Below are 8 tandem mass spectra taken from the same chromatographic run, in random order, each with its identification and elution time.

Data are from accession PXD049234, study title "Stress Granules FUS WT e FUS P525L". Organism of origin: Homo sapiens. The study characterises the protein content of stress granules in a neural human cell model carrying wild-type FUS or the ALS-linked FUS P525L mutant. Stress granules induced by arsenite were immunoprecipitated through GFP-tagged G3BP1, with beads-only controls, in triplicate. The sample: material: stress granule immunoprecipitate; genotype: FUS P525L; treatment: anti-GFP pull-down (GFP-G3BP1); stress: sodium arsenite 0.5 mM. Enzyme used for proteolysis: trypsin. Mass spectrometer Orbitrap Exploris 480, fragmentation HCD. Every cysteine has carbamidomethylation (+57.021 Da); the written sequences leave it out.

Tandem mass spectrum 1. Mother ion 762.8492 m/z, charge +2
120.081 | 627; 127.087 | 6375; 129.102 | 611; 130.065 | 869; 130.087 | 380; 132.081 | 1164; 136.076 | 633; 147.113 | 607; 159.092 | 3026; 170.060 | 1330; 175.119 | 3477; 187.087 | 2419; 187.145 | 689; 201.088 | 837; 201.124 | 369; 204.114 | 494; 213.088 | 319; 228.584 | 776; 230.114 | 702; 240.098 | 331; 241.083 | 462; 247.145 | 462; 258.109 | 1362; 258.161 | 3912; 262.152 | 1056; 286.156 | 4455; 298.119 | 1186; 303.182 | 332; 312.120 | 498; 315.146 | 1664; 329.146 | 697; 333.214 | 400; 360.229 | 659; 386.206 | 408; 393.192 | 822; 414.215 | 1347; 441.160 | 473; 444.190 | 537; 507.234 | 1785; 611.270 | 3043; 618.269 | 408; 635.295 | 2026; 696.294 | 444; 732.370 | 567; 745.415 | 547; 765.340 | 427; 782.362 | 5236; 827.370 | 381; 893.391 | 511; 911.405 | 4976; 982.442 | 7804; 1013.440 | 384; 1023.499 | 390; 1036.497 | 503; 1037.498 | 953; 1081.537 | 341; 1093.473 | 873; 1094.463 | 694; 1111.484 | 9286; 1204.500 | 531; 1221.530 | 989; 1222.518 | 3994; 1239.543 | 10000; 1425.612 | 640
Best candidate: VWQEAEFQNMSR [0.99]
Identified fragments:
1239.543	y10+
1111.484	y9+
982.442	y8+
782.362	y6+
911.405	y7+
286.156	b2+
1222.518	y10-NH3+
258.161	a2+
175.119	y1+
611.270	y10-H2O++
159.092	imm. W
635.295	y5+
507.234	y4+
315.146	WQ internal
258.109	QE internal
414.215	b3+
262.152	y2+
1221.530	y10-H2O+
1093.473	y9-H2O+
201.088	EA internal
393.192	y3+
230.114	QE-CO internal
329.146	QEA internal
1094.463	y9-NH3+
1425.612	y11+
120.081	imm. F
444.190	WQE internal
893.391	y7-H2O+
765.340	y6-NH3+
618.269	y5-NH3+
240.098	QE-H2O internal
Recorded at 26.7 min

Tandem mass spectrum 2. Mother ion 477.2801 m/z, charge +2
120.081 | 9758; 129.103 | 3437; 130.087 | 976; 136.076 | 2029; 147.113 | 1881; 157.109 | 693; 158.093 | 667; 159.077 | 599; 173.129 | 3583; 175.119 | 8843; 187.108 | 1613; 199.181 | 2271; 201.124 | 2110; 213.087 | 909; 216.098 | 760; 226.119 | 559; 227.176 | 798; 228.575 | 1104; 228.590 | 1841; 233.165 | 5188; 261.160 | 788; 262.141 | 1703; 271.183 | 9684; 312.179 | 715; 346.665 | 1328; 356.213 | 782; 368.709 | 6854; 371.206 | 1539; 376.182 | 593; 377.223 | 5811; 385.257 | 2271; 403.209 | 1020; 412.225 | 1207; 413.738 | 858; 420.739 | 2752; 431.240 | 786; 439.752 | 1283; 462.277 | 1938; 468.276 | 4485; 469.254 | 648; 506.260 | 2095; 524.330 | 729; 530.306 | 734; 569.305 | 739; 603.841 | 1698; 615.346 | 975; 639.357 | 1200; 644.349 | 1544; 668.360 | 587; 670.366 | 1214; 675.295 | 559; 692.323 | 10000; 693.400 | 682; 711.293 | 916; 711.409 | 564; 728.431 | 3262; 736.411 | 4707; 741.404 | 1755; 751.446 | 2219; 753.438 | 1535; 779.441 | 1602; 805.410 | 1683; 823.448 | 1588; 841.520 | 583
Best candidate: LSPDRPIR [0.95]
Identified fragments:
271.183	y4++
175.119	y1+
368.709	y6-NH3++
377.223	y6++
736.411	y6-NH3+
468.276	precursor-H2O++
173.129	a2+
420.739	y7++
385.257	y3+
751.446	a7+
201.124	b2+
779.441	b7+
823.448	y7-NH3+
753.438	y6+
412.225	y7-NH3++
639.357	y5-NH3+
213.087	PD internal
569.305	b5+
524.330	y4-NH3+
157.109	y1-H2O+
158.093	y1-NH3+
Recorded at 16.0 min

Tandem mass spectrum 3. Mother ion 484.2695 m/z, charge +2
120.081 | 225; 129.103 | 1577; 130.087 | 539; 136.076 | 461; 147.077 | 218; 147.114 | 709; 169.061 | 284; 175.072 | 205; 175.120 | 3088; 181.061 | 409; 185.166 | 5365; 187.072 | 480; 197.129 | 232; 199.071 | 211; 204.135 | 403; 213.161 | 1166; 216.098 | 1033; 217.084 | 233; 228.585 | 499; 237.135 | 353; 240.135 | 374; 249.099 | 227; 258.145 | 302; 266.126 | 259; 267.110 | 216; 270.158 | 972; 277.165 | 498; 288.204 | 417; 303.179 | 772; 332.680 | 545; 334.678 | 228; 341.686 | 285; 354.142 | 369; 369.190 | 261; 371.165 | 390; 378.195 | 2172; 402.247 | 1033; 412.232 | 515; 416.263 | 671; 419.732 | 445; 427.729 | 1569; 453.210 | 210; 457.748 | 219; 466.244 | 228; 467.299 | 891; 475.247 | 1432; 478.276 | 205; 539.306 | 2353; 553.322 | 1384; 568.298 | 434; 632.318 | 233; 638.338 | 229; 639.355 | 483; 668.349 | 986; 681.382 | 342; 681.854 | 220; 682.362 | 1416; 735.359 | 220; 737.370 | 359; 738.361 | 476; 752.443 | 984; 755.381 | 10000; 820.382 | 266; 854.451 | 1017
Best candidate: LVSEHVQR [0.99]
Identified fragments:
755.381	y6+
185.166	a2+
175.120	y1+
539.306	y4+
378.195	y6++
427.729	y7++
213.161	b2+
402.247	y3+
854.451	y7+
668.349	y5+
270.158	y4++
303.179	y2+
738.361	y6-NH3+
354.142	SEH internal
737.370	y6-H2O+
237.135	HV internal
369.190	y6-H2O++
217.084	SE internal
334.678	y5++
249.099	EH-H2O internal
267.110	EH internal
199.071	SE-H2O internal
453.210	VSEH internal
Recorded at 14.3 min

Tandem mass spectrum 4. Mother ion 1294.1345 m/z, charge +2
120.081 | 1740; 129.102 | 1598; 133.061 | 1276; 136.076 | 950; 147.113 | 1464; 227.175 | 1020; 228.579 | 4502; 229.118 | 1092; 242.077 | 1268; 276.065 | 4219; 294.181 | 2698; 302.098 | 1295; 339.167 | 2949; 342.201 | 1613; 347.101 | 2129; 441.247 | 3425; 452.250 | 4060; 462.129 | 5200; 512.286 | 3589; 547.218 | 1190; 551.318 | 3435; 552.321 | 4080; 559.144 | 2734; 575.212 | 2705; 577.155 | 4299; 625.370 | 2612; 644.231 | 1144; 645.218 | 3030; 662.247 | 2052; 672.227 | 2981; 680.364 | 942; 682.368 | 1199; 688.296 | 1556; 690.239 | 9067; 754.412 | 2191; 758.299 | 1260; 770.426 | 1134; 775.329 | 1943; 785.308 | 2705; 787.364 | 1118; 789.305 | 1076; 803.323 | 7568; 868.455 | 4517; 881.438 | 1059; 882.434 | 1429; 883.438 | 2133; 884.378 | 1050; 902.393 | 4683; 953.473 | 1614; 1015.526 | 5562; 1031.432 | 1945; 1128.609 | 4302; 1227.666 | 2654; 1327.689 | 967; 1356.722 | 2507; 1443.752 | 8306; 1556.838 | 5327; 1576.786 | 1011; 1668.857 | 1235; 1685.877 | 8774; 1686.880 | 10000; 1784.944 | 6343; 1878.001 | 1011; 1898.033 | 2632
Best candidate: DCGEDLLVEISEVLFNELAFFK [0.99]
Identified fragments:
1686.880	y14+ iso1
690.239	b6+
1685.877	y14+
1443.752	y12+
803.323	b7+
1784.944	y15+
1015.526	y8+
1556.838	y13+
462.129	b4+
902.393	b8+
868.455	y7+
1128.609	y9+
577.155	b5+
276.065	b2+
512.286	y4+
441.247	y3+
672.227	b6-H2O+
559.144	b5-H2O+
785.308	b7-H2O+
294.181	y2+
1227.666	y10+
1898.033	y16+
625.370	y5+
1356.722	y11+
754.412	y6+
347.101	CGE internal
662.247	a6+
1031.432	b9+
775.329	a7+
120.081	imm. F
342.201	DLL internal
129.102	y1-H2O+
147.113	y1+
302.098	GED internal
1668.857	y14-NH3+
229.118	DL internal
884.378	b8-H2O+
227.175	LL internal
Recorded at 45.9 min

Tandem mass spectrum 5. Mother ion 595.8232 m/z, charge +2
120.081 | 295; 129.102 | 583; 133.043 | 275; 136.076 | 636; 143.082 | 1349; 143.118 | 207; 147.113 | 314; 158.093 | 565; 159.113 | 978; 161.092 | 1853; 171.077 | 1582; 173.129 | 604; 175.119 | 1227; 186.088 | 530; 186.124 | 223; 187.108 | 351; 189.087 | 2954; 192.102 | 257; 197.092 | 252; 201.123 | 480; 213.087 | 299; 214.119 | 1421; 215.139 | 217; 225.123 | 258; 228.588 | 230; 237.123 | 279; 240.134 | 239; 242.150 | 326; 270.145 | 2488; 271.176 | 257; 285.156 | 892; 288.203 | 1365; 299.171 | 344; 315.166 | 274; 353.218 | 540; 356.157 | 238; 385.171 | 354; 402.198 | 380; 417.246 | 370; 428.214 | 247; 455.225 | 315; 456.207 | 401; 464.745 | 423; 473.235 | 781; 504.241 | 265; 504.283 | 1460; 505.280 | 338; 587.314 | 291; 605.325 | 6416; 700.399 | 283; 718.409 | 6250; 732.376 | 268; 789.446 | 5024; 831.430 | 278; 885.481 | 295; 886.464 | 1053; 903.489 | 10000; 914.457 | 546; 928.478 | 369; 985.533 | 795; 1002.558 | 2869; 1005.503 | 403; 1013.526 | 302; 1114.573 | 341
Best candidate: STVNALTSELR [0.99]
Identified fragments:
903.489	y8+
605.325	y5+
718.409	y6+
789.446	y7+
189.087	b2+
1002.558	y9+
270.145	b3-H2O+
161.092	a2+
171.077	b2-H2O+
214.119	VN internal
288.203	y2+
175.119	y1+
886.464	y8-NH3+
285.156	VNA internal
985.533	y9-NH3+
473.235	b5+
173.129	TV-CO internal
158.093	y1-NH3+
186.088	NA internal
201.123	TV internal
456.207	b5-NH3+
402.198	b4+
417.246	y3+
385.171	b4-NH3+
299.171	NAL internal
455.225	b5-H2O+
885.481	y8-H2O+
587.314	precursor-NH3++
700.399	y6-H2O+
315.166	TVN internal
271.176	y2-NH3+
186.124	VN-CO internal
215.139	LT internal
Recorded at 25.6 min

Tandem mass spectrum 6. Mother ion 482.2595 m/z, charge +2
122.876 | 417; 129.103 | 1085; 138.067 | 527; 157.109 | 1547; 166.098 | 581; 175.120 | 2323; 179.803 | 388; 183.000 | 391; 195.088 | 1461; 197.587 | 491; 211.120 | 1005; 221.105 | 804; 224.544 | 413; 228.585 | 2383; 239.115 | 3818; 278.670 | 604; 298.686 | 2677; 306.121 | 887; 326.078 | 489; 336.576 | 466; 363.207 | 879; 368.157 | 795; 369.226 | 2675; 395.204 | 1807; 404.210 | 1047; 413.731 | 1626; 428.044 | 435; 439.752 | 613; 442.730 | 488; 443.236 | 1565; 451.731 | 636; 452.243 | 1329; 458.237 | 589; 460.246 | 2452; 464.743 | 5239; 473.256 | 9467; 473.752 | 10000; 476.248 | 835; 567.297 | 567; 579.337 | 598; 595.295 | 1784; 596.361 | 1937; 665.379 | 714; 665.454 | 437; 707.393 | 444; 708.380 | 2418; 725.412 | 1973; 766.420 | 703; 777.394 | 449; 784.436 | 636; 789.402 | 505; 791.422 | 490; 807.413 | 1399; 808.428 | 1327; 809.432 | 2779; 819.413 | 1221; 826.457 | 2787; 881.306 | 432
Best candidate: HTEARPPR [0.99]
Identified fragments:
473.752	precursor-NH3++
473.256	precursor-H2O++
239.115	b2+
826.457	y7+
809.432	y7-NH3+
298.686	y5++
369.226	y3+
708.380	y6-NH3+
175.120	y1+
725.412	y6+
596.361	y5+
395.204	b7++
595.295	b5+
413.731	y7++
157.109	y1-H2O+
211.120	a2+
363.207	y6++
221.105	b2-H2O+
368.157	b3+
579.337	y5-NH3+
458.237	TEAR internal
567.297	a5+
789.402	b7+
707.393	y6-H2O+
Recorded at 12.3 min

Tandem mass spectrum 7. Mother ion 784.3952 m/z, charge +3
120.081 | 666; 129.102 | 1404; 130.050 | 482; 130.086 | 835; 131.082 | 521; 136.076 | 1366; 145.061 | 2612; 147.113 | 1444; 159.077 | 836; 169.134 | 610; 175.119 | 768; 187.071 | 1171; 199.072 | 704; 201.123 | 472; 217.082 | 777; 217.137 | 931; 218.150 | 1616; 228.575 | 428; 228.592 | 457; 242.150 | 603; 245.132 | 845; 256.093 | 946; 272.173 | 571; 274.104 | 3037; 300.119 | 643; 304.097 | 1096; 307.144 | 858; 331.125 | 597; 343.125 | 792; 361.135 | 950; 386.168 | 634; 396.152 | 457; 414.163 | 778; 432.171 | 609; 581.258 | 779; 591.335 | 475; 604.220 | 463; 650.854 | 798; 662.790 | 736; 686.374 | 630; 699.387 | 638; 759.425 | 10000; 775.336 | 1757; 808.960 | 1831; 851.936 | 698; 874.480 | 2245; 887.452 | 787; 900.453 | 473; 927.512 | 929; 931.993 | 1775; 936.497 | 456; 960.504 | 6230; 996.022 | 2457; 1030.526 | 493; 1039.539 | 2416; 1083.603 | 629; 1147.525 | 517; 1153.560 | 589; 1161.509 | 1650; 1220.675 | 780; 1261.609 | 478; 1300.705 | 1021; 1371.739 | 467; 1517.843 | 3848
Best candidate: SGESAGDMVPSIHRPLEQLEAK [0.99]
Identified fragments:
759.425	y13++
960.504	y17++
1517.843	y13+
274.104	b3+
145.061	b2+
996.022	y18++
1039.539	y19++
874.480	y15++
808.960	y14++
931.993	y16++
218.150	y2+
147.113	y1+
129.102	y1-H2O+
187.071	GE internal
304.097	GDM internal
361.135	b4+
256.093	b3-H2O+
927.512	y8+
159.077	SA internal
130.086	y1-NH3+
343.125	b4-H2O+
1220.675	y10+
414.163	b5-H2O+
217.082	ES internal
199.072	ES-H2O internal
432.171	b5+
242.150	QL internal
331.125	SAGD internal
131.082	SA-CO internal
1030.526	y19-H2O++
591.335	PSIHR internal
201.123	y2-NH3+
604.220	b7+
Recorded at 27.7 min

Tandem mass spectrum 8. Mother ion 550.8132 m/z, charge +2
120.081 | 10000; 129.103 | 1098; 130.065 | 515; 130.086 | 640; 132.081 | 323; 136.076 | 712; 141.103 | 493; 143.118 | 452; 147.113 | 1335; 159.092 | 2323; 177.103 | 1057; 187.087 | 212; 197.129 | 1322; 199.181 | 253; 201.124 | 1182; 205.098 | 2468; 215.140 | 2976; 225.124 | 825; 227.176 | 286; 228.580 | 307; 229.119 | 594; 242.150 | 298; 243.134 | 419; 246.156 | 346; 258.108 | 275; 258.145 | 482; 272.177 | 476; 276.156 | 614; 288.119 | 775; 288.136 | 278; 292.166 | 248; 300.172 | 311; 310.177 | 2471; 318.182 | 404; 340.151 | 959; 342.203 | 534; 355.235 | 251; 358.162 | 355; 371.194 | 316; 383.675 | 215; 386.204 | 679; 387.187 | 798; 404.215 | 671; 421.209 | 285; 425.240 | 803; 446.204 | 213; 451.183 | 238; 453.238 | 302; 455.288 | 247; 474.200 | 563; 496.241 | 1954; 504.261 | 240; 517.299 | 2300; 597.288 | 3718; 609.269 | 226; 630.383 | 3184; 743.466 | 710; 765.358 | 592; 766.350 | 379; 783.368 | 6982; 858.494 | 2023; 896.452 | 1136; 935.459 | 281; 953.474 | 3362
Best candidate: ELDILLQEK [0.99]
Identified fragments:
630.383	y5+
215.140	a2+
517.299	y4+
858.494	y7+
147.113	y1+
129.103	y1-H2O+
340.151	b3-H2O+
225.124	b2-H2O+
387.187	y3-NH3+
743.466	y6+
386.204	y3-H2O+
404.215	y3+
130.086	y1-NH3+
276.156	y2+
342.203	LDI internal
258.145	y2-H2O+
243.134	b2+
358.162	b3+
371.194	LQE internal
453.238	b4-H2O+
355.235	LLQ internal
455.288	LDIL internal
Further peaks fit a co-eluting peptide: FGIWTGEYK (2+), giving b2+ 205.098, y2+ 310.177, b3+ 318.182, y4+ 496.241, b4+ 504.261, y5+ 597.288, y6+ 783.368, y7+ 896.452, y8+ 953.474
Recorded at 29.8 min